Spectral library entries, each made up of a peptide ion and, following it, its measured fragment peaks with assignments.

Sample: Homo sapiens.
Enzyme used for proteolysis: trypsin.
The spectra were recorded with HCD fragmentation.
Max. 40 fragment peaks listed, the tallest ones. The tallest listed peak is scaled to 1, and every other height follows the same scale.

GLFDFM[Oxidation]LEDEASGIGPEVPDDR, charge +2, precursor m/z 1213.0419
#1 120.080 0.039 immonium F
#2 175.118 0.084 y1
#3 182.429 0.026
#4 193.862 0.039
#5 241.033 0.033
#6 290.143 0.347 y2
#7 360.288 0.035
#8 361.348 0.033
#9 502.224 1.000 y4
#10 504.348 0.039
#11 601.289 0.205 y5
#12 827.391 0.266 y7
#13 884.406 0.829 y8
#14 1054.511 0.177 y10
#15 1141.547 0.231 y11
#16 1445.407 0.055
#17 1456.633 0.180 y14
#18 1545.547 0.062
#19 1585.678 0.081 y15
#20 1647.453 0.053
#21 1695.751 0.055 b16
Certainty: 99%

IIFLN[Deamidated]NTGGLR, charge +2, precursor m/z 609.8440
#1 120.081 0.485 immonium F
#2 129.102 0.073
#3 130.086 0.036
#4 136.076 0.048
#5 147.113 0.058
#6 157.133 0.029
#7 159.091 0.028
#8 172.108 0.032
#9 175.119 0.115 y1
#10 183.149 0.028
#11 199.180 1.000 a2
#12 215.139 0.072
#13 227.175 0.582 b2
#14 233.165 0.281 internal IF-CO
#15 243.134 0.034
#16 244.165 0.064
#17 260.196 0.030
#18 261.160 0.085 internal IF
#19 276.134 0.027
#20 298.212 0.031
#21 331.197 0.050
#22 343.161 0.030 internal LN[Deamidated]N
#23 374.243 0.089 b3
#24 402.245 0.034 y4
#25 486.292 0.058
#26 494.261 0.028
#27 503.293 0.097 y5
#28 600.310 0.045 y6-NH3
#29 617.336 0.393 y6
#30 630.299 0.045
#31 714.357 0.038 y7-H2O
#32 715.334 0.075 y7-NH3
#33 732.363 0.715 y7
#34 808.417 0.046
#35 845.446 0.333 y8
#36 921.505 0.031
#37 974.504 0.039 y9-H2O
#38 975.488 0.046 y9-NH3
#39 992.516 0.630 y9
#40 1105.604 0.060 y10
Certainty: 99%

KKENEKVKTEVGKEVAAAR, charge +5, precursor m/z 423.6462
#1 129.094 0.035
#2 129.103 0.694 b2++
#3 143.082 0.043 internal AA
#4 158.093 0.062 y1-NH3
#5 175.120 0.334 y1
#6 183.113 0.054
#7 186.125 0.172 internal GK
#8 195.114 0.044
#9 201.125 0.036
#10 229.131 0.118 y2-NH3
#11 231.100 0.046 internal TE
#12 240.135 0.054
#13 246.158 0.230 y2
#14 285.195 0.037 internal VGK
#15 317.195 0.601 y3
#16 341.182 0.032
#17 365.108 0.121
#18 386.242 0.040 b3
#19 388.233 1.000 y4
#20 392.225 0.035 y8-H2O++
#21 401.235 0.036 y8++
#22 417.039 0.048
#23 420.241 0.057 y12+++
#24 420.441 0.122
#25 421.245 0.093
#26 439.254 0.042
#27 439.503 0.049
#28 451.264 0.042
#29 465.261 0.223
#30 487.303 0.278 y5
#31 537.637 0.032
#32 565.805 0.033
#33 612.310 0.044
#34 616.345 0.170 y6
#35 629.330 0.036 b5
#36 715.398 0.036
#37 741.411 0.097
#38 821.442 0.035
#39 1096.551 0.036
#40 1561.199 0.037
Certainty: 99%

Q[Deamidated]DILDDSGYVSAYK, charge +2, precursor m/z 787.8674
#1 101.071 0.135
#2 102.055 0.200 a1
#3 120.081 0.242
#4 126.055 0.068
#5 129.102 0.311 y1-H2O
#6 130.086 0.149 y1-NH3
#7 136.075 0.309 immonium Y
#8 147.113 0.383 y1
#9 159.075 0.056 internal SA
#10 175.119 0.279
#11 181.061 0.074
#12 185.091 0.055
#13 199.071 0.181
#14 199.181 0.145
#15 201.123 0.155 internal DI-CO
#16 210.025 0.055
#17 217.081 0.189 a2
#18 227.066 0.391 b2-H2O
#19 229.119 0.087 internal DI
#20 240.134 0.052
#21 244.092 0.146
#22 244.166 0.070
#23 245.077 1.000 b2
#24 274.186 0.160
#25 294.142 0.081
#26 310.177 0.189 y2
#27 312.156 0.206
#28 340.149 0.071 b3-H2O
#29 344.143 0.058 internal LDD
#30 358.161 0.277 b3
#31 381.212 0.073 y3
#32 468.244 0.366 y4
#33 567.313 0.054 y5
#34 720.371 0.055
#35 818.447 0.051
#36 874.422 0.157 y8
#37 989.452 0.191 y9
#38 1104.485 0.430 y10
#39 1217.580 0.279 y11
#40 1218.559 0.069
Certainty: 99%

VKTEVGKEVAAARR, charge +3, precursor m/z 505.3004
#1 129.103 0.854
#2 149.046 0.128
#3 167.056 0.054
#4 175.120 0.217 y1
#5 183.150 0.024
#6 186.125 0.050 internal GK
#7 228.172 0.105 b2
#8 231.099 0.065 internal TE
#9 239.095 0.024
#10 281.053 0.084
#11 282.053 0.089
#12 283.051 0.114
#13 299.063 0.308
#14 301.061 0.313
#15 322.205 0.051 y6++
#16 344.979 0.024
#17 345.979 0.048
#18 346.977 0.103
#19 361.028 0.067
#20 400.987 0.055
#21 416.041 0.050
#22 417.035 0.104
#23 418.033 0.040
#24 419.997 0.023
#25 466.607 0.024
#26 472.277 0.044 y13+++
#27 479.284 0.092 y9++
#28 499.294 0.040 precursor-H2O+++
#29 528.820 0.270 y10++
#30 544.333 0.025 y5
#31 584.335 0.025 y11-H2O++
#32 593.342 0.210 y11++
#33 621.853 0.041
#34 626.370 0.049
#35 634.860 0.137 y12-H2O++
#36 643.403 0.063 y6
#37 643.866 1.000 y12++
#38 707.912 0.053 y13++
#39 755.419 0.064 y7-NH3
#40 1112.609 0.063
Certainty: 99%